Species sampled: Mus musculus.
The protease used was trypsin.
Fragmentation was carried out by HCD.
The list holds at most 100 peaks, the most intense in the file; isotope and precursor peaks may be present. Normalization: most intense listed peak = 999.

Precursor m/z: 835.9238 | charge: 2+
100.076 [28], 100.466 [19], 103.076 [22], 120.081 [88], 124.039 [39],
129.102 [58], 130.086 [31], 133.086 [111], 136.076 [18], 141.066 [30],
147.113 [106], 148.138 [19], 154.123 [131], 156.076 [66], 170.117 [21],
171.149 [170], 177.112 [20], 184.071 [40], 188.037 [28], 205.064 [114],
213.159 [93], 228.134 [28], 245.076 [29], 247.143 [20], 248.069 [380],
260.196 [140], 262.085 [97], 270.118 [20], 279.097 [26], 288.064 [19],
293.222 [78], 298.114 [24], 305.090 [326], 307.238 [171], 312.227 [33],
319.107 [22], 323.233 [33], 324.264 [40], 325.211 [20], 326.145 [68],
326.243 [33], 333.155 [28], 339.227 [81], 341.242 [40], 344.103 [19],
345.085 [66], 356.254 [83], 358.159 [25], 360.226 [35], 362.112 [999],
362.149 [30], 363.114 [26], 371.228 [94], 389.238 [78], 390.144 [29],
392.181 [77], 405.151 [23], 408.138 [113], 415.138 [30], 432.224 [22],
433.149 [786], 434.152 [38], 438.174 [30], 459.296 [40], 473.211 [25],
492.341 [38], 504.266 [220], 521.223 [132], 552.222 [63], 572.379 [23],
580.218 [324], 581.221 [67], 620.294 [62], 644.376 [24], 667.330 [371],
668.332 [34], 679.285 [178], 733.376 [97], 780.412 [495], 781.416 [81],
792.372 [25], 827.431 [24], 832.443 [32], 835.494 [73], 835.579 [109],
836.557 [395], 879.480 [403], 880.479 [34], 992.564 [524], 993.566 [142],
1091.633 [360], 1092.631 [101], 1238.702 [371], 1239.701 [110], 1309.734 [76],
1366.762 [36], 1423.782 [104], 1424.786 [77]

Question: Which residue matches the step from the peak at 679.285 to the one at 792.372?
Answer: The residue matching the gap of 113.087 is leucine or isoleucine (L/I), residue mass 113.084.

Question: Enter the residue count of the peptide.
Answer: The peptide is 15 residues long.

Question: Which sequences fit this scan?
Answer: (+43.01)-GM(+15.99)GGAFVLVLYDEIK
Probability correct: 0.90

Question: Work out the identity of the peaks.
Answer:
362.112,b4
433.149,b5
992.564,y8
780.412,y6
879.480,y7
248.069,b2
1238.702,y10
667.330,y5
1091.633,y9
305.090,b3
580.218,b6
504.266,y4
679.285,b7
993.566,y8 iso1
260.196,y2
521.223,int(LYDE)
205.064,int(M(+15.99)G)
408.138,int(YDE)
1239.701,y10 iso1
147.113,y1
1423.782,y13
1092.631,y9 iso1
262.085,int(M(+15.99)GG)
371.228,y3-H2O
213.159,int(VL)
120.081,imm F
781.416,y6 iso1
389.238,y3
392.181,int(LYD)
1424.786,y13 iso1
1309.734,y11
581.221,b6 iso1
552.222,a6
129.102,y1-H2O
184.071,b2-CH4SO
459.296,int(FVLV)
434.152,b5 iso1
1366.762,y12
360.226,int(FVL)
880.479,y7 iso1
668.332,y5 iso1
326.243,int(LVL)
312.227,int(VLV)
130.086,y1-NH3
415.138,b5-H2O
245.076,int(DE)
333.155,int(GGAF)
279.097,int(YD)
363.114,b4 iso1
792.372,b8
358.159,int(DEI)
298.114,b4-CH4SO
405.151,a5
247.143,int(FV)
344.103,b4-H2O
136.076,imm Y